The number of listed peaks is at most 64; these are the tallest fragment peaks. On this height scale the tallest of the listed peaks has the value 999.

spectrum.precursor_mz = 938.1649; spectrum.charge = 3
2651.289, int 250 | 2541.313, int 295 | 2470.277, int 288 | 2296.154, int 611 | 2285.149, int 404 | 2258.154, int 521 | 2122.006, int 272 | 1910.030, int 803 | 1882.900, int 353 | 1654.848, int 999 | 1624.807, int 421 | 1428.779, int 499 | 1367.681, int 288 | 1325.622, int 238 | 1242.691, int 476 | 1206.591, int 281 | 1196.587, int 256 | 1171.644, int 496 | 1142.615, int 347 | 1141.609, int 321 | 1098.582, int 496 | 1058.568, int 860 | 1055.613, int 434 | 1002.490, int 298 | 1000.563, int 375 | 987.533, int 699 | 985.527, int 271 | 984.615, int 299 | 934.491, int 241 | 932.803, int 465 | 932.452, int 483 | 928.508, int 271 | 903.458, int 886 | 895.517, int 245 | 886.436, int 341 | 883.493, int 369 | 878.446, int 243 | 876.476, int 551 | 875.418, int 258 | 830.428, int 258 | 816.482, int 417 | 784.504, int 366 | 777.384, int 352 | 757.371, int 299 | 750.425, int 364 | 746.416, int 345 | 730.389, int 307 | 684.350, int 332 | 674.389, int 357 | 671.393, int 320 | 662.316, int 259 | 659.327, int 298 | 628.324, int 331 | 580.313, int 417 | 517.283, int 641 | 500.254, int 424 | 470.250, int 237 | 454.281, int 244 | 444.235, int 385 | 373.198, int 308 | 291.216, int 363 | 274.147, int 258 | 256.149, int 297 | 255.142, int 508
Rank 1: [iTRAQ4plex]-TRDWAEVRPEWALAGNAAFIAAPR, 99%
Modified residues: an iTRAQ 4-plex tag on the N-terminus
Molecular formula: C125[13C]3H194N37[15N]O34
Calculated monoisotopic mass: 2811.4691 Da
Intensity explained: 46%
Bond coverage: 12 of 23
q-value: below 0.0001
Neutral mass: 2811.473 Da
Matched peaks: 255.142: y_2-NH3, 500.254: b_3-NH3, 517.283: b_3, 674.389: y_6, 684.350: b_10-NH3++, 757.371: b_5-NH3, 777.384: b_11-NH3++, 816.482: y_8, 903.458: b_6, 987.533: y_10, 1058.568: y_11, 1141.609: b_8-NH3, 1142.615: b_8-NH3 isotope, 1171.644: y_12, 1242.691: y_13, 1367.681: b_10-NH3, 1428.779: y_14, 1624.807: b_12-NH3, 1654.848: y_16, 1910.030: y_18, 2296.154: y_21, 2470.277: b_21, 2541.313: b_22

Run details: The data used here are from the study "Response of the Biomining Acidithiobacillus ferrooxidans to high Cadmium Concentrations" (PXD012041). The sample was sourced from Acidithiobacillus ferrooxidans ATCC 53993. The study asks how the biomining acidophile Acidithiobacillus ferrooxidans ATCC 53993 copes with high cadmium concentrations. Cells grown without cadmium, cells adapted to 100 mM CdSO4 and cells given a 60 min shock in 75 mM CdSO4 were compared by iTRAQ 4-plex quantitative proteomics. The three labelled samples were pooled into one mix, which was injected three times as technical replicates. Sample conditions: strain: ATCC 53993; material: cells; itraq mix: control (114), adapted to 100 mM CdSO4 (115), 60 min shock in 75 mM CdSO4 (116). Peptides were produced with trypsin as the protease. MS used: TripleTOF 5600.